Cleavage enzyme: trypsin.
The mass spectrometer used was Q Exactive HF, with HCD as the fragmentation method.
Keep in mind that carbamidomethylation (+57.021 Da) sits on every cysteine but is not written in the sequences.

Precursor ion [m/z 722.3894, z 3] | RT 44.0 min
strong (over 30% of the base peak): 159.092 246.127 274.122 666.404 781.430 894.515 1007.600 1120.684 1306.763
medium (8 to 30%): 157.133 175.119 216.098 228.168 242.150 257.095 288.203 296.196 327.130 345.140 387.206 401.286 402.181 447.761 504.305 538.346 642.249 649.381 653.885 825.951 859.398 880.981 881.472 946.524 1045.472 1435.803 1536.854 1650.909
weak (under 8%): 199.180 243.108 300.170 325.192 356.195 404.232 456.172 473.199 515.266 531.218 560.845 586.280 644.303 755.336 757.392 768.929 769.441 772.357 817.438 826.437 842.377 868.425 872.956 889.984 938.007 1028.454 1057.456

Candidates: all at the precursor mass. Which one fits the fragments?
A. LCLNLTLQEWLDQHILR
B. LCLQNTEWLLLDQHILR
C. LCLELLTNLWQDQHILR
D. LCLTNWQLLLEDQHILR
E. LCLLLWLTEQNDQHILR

Candidate B, LCLQNTEWLLLDQHILR. Matched ions (b and y): 12 for A, 26 for B, 12 for C, 10 for D and 10 for E.

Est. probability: 0.99
Marked peaks: y1 = 175.119 | y2 = 288.203 | y3 = 401.286 | y4 = 538.346 | y5 = 666.404 | y6 = 781.430 | y7 = 894.515 | y7++ = 447.761 | y8 = 1007.600 | y8++ = 504.305 | y9 = 1120.684 | y9++ = 560.845 | y10 = 1306.763 | y10++ = 653.885 | y11 = 1435.803 | y12 = 1536.854 | y12++ = 768.929 | y13 = 1650.909 | y13++ = 825.951 | y14++ = 889.984 | y15++ = 946.524 | b2 = 274.122 | b3 = 387.206 | b4 = 515.266 | b7 = 859.398 | b8 = 1045.472 | y5-NH3 = 649.381 | y5-NH3++ = 325.192 | y13-NH3++ = 817.438 | y14-H2O++ = 880.981 | y14-NH3++ = 881.472 | y15-NH3++ = 938.007 | b7-NH3 = 842.377 | b8-NH3 = 1028.454 | a2 = 246.127 | NT internal = 216.098 | LQ internal = 242.150 | QN internal = 243.108 | WL internal = 300.170 | NTE-H2O internal = 327.130 | NTE internal = 345.140 | LQN internal = 356.195 | CLQ internal = 402.181 | QNTE internal = 473.199 | NTEW internal = 531.218 | Imm-W = 159.092